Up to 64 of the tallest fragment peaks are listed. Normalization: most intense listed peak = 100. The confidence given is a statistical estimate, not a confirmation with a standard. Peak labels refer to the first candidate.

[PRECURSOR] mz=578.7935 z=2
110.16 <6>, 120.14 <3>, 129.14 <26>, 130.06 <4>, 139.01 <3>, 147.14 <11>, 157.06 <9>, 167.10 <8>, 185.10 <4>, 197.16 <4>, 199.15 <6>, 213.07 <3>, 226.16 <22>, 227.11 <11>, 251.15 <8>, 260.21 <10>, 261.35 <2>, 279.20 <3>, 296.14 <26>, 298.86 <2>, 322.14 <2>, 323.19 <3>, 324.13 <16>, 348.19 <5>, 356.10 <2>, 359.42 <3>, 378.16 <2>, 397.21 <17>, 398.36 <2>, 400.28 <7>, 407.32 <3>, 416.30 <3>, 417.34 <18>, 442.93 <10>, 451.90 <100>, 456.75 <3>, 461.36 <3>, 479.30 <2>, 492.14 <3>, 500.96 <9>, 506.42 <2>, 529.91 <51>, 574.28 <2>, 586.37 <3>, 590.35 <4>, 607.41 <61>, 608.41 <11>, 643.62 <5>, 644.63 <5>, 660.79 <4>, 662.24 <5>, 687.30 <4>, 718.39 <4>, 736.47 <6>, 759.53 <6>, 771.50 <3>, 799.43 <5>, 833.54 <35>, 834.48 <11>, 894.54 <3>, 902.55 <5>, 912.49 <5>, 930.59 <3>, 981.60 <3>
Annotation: 147.14 (y1), 260.21 (y2), 397.21 (y3), 607.41 (y5), 736.47 (y6), 833.54 (y7), 417.34 (y7^2), 500.96 (y8^2), 157.06 (b2), 324.13 (b3), 590.35 (y5-NH3), 718.39 (y6-H2O), 902.55 (y8-H3PO4), 451.90 (y8-H3PO4^2), 139.01 (b2-H2O), 226.16 (b3-H3PO4), 323.19 (b4-H3PO4), 662.24 (b7-H3PO4), 799.43 (b8-H3PO4), 400.28 (b8-H3PO4^2), 912.49 (b9-H3PO4), 456.75 (b9-H3PO4^2), 296.14 (a3), 129.14 (a2 or y1-H2O), 529.91 (precursor-H3PO4^2), 110.16 (H immonium), 398.36 (y3 isotope), 608.41 (y5 isotope), 834.48 (y7 isotope)
Candidates, best first:
1. GVS(ph)PEPIHLK (prob. 99%)
Elemental formula: C49H82N13O17P | Matched intensity: 78% | Taxon: Homo sapiens | Observed mass: 1155.572 Da

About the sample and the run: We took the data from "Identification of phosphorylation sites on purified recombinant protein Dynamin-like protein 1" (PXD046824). The material is from Homo sapiens. The experiment used Orbitrap Fusion as its mass spectrometer. Fragments were measured at unit resolution, so match them within 0.5 m/z.